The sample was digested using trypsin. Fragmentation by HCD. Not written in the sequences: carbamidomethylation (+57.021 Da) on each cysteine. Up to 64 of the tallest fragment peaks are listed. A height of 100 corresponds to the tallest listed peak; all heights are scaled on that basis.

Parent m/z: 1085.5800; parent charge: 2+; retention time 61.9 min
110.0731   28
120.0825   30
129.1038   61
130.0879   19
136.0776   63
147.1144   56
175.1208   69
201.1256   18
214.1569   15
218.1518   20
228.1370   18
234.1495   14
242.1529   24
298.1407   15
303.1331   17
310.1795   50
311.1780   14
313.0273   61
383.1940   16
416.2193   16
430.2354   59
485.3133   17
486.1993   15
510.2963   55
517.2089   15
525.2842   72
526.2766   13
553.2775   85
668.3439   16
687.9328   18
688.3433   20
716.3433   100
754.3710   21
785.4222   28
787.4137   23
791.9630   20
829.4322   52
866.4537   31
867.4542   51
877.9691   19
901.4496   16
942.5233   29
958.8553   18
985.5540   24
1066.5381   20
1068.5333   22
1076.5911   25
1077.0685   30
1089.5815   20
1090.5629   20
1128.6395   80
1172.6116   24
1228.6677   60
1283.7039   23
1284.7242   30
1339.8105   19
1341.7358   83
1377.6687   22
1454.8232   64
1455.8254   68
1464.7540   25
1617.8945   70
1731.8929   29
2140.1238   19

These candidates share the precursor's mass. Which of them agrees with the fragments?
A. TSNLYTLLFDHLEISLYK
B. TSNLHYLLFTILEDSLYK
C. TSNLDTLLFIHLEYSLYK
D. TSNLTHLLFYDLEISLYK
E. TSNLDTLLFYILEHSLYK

B, which is TSNLHYLLFTILEDSLYK. b and y ions matched: 6 for A, 16 for B, 6 for C, 6 for D and 6 for E.

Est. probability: 99%
Fragment ions: b6 at 716.3433 | b5 at 553.2775 | y11 at 1341.7358 | a5 at 525.2842 | y13 at 1617.8945 | y12 isotope at 1455.8254 | y12 at 1454.8232 | imm(Y) at 136.0776 | y1-H2O at 129.1038 | y10 at 1228.6677 | y1 at 147.1144 | y4 at 510.2963 | b7 at 829.4322 | y7 at 867.4542 | y2 at 310.1795 | precursor-NH3++ at 1077.0685 | imm(F) at 120.0825 | b8 at 942.5233 | imm(H) at 110.0731 | precursor-H2O++ at 1076.5911 | b10-H2O at 1172.6116 | y6 at 754.3710 | b9 at 1089.5815 | a6 at 688.3433 | y1-NH3 at 130.0879 | y14++ at 877.9691 | internal-NL at 228.1370 | internal-SL at 201.1256 | b3 at 303.1331 | b4 at 416.2193